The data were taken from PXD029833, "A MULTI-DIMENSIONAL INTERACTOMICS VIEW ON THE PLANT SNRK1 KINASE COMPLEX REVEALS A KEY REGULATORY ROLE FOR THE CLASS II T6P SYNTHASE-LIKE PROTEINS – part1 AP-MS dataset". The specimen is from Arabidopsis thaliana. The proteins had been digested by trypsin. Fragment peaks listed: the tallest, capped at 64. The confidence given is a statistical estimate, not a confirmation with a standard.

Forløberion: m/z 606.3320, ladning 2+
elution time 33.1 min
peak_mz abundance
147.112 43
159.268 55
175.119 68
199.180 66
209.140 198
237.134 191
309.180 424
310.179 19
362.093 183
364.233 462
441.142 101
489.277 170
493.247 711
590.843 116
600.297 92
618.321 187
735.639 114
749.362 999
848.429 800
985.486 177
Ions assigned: 175.12 = y1, 199.18 = a2, 209.14 = HV-28 internal, 237.13 = HV internal, 364.23 = b3, 489.28 = y5, 493.25 = y9(2+), 618.32 = y6, 749.36 = y7, 848.43 = y8, 985.49 = y9
First choice: LLHVMEGVSAR
Estimated confidence: very strong
Molecular formula: C52H90N16O15S | Calculated mass: 1210.6492 Da | Precursor error: +0.2 ppm | Intensity explained: 78% | Backbone bonds with an ion: 6 of 10 | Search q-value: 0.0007